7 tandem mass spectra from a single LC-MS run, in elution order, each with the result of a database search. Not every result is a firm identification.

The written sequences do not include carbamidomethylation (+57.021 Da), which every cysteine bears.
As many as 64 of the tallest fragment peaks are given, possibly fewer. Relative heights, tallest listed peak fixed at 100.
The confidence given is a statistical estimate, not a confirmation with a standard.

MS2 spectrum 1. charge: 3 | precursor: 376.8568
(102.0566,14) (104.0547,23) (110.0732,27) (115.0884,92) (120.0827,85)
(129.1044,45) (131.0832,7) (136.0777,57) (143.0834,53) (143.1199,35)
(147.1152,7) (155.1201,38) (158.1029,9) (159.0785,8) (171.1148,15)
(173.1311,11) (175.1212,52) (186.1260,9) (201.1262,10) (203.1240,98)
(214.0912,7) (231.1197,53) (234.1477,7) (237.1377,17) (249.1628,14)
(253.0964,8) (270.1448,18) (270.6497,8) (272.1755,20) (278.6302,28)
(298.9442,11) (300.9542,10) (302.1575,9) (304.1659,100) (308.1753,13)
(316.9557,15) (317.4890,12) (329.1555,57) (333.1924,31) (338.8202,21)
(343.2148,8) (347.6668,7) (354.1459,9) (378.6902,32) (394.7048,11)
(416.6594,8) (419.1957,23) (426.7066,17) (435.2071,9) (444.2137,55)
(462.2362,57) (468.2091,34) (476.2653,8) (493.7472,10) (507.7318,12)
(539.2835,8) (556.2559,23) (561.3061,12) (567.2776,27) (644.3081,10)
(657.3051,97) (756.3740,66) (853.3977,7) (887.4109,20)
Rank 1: AAVMVTHDER (strong, 90%)
Bonds covered: 8 of 9
Stretches of unproven order: none
Identified fragments: y1 +R (175.1212), y2 +E (304.1659), y3 +D (419.1957), y4 +H (556.2559), y4^2 (278.6302), y5 +T (657.3051), y5^2 (329.1555), y6 +V (756.3740), y6^2 (378.6902), y7 +M (887.4109), y7^2 (444.2137), y8^2 +V (493.7472), b2 +AA (143.0834), y7-H2O^2 (435.2071), a2 (115.0884), int. AV-CO (143.1199), int. AV (171.1148), int. VT-CO (173.1311), int. VT (201.1262), int. VM-CO (203.1240), int. VM (231.1197), int. HD (253.0964), int. AVM (302.1575), int. THD (354.1459), E immonium (102.0566), M immonium (104.0547), H immonium (110.0732)

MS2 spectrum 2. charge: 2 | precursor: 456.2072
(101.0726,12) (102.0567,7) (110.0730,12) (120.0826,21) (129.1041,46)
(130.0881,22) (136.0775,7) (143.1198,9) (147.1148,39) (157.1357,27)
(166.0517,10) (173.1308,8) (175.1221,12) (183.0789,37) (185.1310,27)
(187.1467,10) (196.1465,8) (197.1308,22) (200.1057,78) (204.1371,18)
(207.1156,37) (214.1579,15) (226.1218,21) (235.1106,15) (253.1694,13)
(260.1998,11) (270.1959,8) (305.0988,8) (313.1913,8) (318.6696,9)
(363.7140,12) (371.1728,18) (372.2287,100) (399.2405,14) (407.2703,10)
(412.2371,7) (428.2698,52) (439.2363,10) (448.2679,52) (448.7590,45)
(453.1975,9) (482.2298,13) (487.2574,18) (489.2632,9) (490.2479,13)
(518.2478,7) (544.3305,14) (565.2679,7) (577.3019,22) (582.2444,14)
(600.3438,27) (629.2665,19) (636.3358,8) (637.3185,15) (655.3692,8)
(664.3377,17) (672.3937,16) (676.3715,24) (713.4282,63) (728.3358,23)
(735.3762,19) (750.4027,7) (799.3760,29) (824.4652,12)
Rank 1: ESLEM[Oxidation]MR (weak, 55%) / ESLEMM[Oxidation]R (very weak, 35%)
The site of the modification is ambiguous.
Protein: GNAT family N-acetyltransferase (RAK27_10150, A0AAW9JU23)
Identified fragments (first sequence): y1 +R (175.1221), y3 +M[Oxidation]M (453.1975), y4 +E (582.2444), a1 (102.0567)

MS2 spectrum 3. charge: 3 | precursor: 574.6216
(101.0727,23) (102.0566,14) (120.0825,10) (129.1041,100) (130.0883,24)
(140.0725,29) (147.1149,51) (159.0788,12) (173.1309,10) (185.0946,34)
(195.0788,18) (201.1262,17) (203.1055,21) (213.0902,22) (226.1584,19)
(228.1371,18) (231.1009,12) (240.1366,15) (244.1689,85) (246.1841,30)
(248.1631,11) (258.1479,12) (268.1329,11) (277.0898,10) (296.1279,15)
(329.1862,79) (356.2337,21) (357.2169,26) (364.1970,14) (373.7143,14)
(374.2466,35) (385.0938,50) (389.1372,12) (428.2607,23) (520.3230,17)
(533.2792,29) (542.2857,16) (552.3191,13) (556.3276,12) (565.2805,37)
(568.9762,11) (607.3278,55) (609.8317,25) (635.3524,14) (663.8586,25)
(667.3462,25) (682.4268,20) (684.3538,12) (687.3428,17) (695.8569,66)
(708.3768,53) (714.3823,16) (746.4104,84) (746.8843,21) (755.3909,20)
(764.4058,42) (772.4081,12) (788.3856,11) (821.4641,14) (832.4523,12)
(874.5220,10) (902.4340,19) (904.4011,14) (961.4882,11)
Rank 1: ETTGDDTQKPELM[Oxidation]IK (very strong, 99%)
Bonds covered: 9 of 14
Protein: DUF1456 family protein (RAK27_14875, A0AAW9K6V1)
Stretches of unproven order: E1-T2, T7-Q8, P10-E11, L12-I14
Identified fragments: y1 +K (147.1149), y4 +LM[Oxidation]I (520.3230), y6^2 +PE (373.7143), y7 +K (874.5220), y9^2 +TQ (552.3191), y10^2 +D (609.8317), y11^2 +D (667.3462), y12^2 +G (695.8569), b2 +ET (231.1009), y1-H2O (129.1041), y1-NH3 (130.0883), y6-CH4SO (682.4268), y12-CH4SO^2 (663.8586), y12-NH3^2 (687.3428), y14-NH3^2 (788.3856), b2-H2O (213.0902), a1 (102.0566), a2 (203.1055), int. TGDD (389.1372), Q immonium (101.0727)
Probable co-eluting peptide: KVEDTNTNLTGFQQK [z=3] - b3 (357.2169), y5 (607.3278), y6 (708.3768), y7 (821.4641), b8 (902.4340)

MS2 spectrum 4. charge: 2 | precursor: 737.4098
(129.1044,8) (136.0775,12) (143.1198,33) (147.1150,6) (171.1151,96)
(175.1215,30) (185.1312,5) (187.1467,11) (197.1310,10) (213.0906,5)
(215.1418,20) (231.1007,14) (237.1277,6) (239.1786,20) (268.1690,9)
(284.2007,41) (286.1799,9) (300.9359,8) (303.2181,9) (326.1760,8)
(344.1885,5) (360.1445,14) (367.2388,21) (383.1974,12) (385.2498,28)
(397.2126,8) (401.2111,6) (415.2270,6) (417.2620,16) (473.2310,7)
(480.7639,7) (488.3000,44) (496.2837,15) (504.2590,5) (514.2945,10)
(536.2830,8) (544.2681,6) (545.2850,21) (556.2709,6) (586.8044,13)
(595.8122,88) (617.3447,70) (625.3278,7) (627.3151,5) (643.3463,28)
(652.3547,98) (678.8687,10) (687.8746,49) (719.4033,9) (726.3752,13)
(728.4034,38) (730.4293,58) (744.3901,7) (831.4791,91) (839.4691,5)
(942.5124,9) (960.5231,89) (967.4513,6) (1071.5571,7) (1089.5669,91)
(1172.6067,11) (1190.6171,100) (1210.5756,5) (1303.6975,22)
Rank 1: VALTEETIEANKR (very strong, 99%)
Bonds covered: 12 of 12
Protein: Glucosamine-6-phosphate deaminase (nagB, A0AAW9K6A6)
Stretches of unproven order: none
Identified fragments: y1 +R (175.1215), y2 +K (303.2181), y3 +N (417.2620), y4 +A (488.3000), y5 +E (617.3447), y6 +I (730.4293), y7 +T (831.4791), y8 +E (960.5231), y8^2 (480.7639), y9 +E (1089.5669), y9^2 (545.2850), y10 +T (1190.6171), y10^2 (595.8122), y11 +L (1303.6975), y11^2 (652.3547), y12^2 +A (687.8746), b2 +VA (171.1151), b3 +L (284.2007), b4 +T (385.2498), b5 +E (514.2945), b7 +ET (744.3901), y8-H2O (942.5124), y9-H2O (1071.5571), y9-H2O^2 (536.2830), y10-H2O (1172.6067), y10-H2O^2 (586.8044), y11-H2O^2 (643.3463), y12-H2O^2 (678.8687), b4-H2O (367.2388), b5-H2O (496.2837), b6-H2O (625.3278), b7-H2O (726.3752), b8-H2O (839.4691), a2 (143.1198), precursor-H2O^2 (728.4034), int. AL (185.1312), int. LT-CO (187.1467), int. LT-H2O (197.1310), int. TE-H2O (213.0906), int. LT (215.1418), int. TE (231.1007), int. ALT-H2O (268.1690), int. ALT (286.1799), int. LTE-H2O (326.1760), int. LTE (344.1885), int. TEE (360.1445), int. ALTE (415.2270), int. LTEE (473.2310)

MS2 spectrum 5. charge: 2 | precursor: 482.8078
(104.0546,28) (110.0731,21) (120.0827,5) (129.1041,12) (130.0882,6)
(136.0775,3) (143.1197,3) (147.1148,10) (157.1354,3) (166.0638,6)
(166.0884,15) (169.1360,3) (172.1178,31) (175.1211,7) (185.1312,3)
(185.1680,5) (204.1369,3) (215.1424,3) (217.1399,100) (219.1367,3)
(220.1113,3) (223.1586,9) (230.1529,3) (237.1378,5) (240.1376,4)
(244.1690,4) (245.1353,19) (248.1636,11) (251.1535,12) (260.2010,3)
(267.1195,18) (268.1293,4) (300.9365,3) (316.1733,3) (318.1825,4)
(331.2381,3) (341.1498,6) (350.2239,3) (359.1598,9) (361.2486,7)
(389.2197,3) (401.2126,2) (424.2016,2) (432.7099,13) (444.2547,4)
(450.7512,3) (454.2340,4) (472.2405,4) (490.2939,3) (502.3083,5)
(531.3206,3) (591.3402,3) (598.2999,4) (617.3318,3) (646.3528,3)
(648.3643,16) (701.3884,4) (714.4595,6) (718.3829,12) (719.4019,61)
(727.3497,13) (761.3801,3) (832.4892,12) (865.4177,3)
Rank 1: HLVLIANGK (strong, 90%)
Bonds covered: 7 of 8
Protein: Glucosamine-6-phosphate deaminase (RAK27_16005, A0AAW9K614)
Stretches of unproven order: H1-L2
Identified fragments: y1 +K (147.1148), y2 +G (204.1369), y3 +N (318.1825), y4 +A (389.2197), y5 +I (502.3083), y7 +VL (714.4595), b2 +HL (251.1535), b3 +V (350.2239), y1-H2O (129.1041), y1-NH3 (130.0882), a2 (223.1586), H immonium (110.0731)
Probable co-eluting peptide: MLAGTEITK [z=2] - b2 (245.1353), y2 (248.1636), b3 (316.1733), y3 (361.2486), y4 (490.2939), y5 (591.3402), y6 (648.3643), y7 (719.4019), y8 (832.4892)

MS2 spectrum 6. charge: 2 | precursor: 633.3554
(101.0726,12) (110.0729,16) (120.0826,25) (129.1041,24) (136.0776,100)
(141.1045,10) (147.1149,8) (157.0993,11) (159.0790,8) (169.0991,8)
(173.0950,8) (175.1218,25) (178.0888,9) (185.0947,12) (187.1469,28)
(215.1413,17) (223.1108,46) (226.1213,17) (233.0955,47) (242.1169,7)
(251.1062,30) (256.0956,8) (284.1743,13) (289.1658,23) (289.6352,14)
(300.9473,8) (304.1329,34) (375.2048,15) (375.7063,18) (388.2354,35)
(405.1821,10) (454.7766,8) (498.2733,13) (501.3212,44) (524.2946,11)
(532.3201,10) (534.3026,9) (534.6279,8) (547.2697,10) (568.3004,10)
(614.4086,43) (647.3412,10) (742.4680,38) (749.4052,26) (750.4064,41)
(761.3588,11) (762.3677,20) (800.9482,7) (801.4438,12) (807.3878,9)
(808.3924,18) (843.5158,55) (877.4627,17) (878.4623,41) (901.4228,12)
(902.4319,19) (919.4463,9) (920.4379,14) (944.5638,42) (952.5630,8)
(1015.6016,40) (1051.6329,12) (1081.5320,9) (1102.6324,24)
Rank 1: YSATTQLLVNR (very strong, 99%)
Bonds covered: 10 of 10
Protein: Capsular polysaccharide biosynthesis protein CpsC (RAK27_08230, A0AAW9K8N9)
Stretches of unproven order: none
Identified fragments: y1 +R (175.1218), y2 +N (289.1658), y3 +V (388.2354), y4 +L (501.3212), y5 +L (614.4086), y6 +Q (742.4680), y7 +T (843.5158), y8 +T (944.5638), y9 +A (1015.6016), y10 +S (1102.6324), b2 +YS (251.1062), b2-H2O (233.0955), b3-H2O (304.1329), b4-H2O (405.1821), a2 (223.1108), int. SA (159.0790), int. AT (173.0950), Q immonium (101.0726), Y immonium (136.0776)

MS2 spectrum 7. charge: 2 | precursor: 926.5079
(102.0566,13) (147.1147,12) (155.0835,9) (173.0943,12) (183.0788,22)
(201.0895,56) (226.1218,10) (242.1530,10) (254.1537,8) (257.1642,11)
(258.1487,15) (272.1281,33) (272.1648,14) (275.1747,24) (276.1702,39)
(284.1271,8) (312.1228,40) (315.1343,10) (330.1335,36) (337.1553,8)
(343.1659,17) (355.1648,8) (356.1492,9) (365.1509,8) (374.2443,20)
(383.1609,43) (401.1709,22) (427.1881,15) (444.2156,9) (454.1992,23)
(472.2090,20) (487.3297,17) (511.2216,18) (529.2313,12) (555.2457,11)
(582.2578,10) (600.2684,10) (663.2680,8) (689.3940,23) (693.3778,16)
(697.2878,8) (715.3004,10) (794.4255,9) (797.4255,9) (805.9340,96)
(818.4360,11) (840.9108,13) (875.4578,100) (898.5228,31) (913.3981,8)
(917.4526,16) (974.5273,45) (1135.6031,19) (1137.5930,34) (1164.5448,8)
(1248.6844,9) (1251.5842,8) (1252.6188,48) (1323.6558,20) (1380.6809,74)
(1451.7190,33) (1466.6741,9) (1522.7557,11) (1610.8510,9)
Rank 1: LQPQHINQVFTGVGASR (strong, 90%)
Bonds covered: 5 of 16
Protein: KDGP aldolase family protein (RAK27_10195, A0AAW9K5T9)
Stretches of unproven order: L1-Q2, P3-Q4, N7-V9, F10-R17
Identified fragments: y8 (794.4255), y11 +NQV (1135.6031), y12 +I (1248.6844), y13^2 +H (693.3778), y15 +PQ (1610.8510), y15^2 (805.9340), b2 +LQ (242.1530), y15-NH3^2 (797.4255), int. TGV (258.1487)
Probable co-eluting peptide: EAEAAGADYVGESDLVQK [z=2] - y1 (147.1147), b2 (201.0895), y2 (275.1747), b3 (330.1335), y3 (374.2443), b4 (401.1709), b5 (472.2090), y4 (487.3297), b6 (529.2313), b7 (600.2684), y6 (689.3940), b8 (715.3004), y7 (818.4360), y8 (875.4578), y9 (974.5273), y10 (1137.5930), y11 (1252.6188), y12 (1323.6558), y13 (1380.6809), y14 (1451.7190), y15 (1522.7557)

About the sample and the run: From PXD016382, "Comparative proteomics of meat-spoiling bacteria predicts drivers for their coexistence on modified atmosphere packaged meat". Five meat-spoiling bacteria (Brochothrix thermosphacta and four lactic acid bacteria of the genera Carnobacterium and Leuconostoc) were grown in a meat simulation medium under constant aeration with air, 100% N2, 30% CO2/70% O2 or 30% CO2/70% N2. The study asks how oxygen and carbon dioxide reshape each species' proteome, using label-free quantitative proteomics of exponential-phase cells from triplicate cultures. Recorded for this sample: material: bacterial cells; medium: meat simulation medium; time: exponential growth phase. enzyme=trypsin. The mass spectrometer used was Q Exactive HF-X, with HCD as the fragmentation method.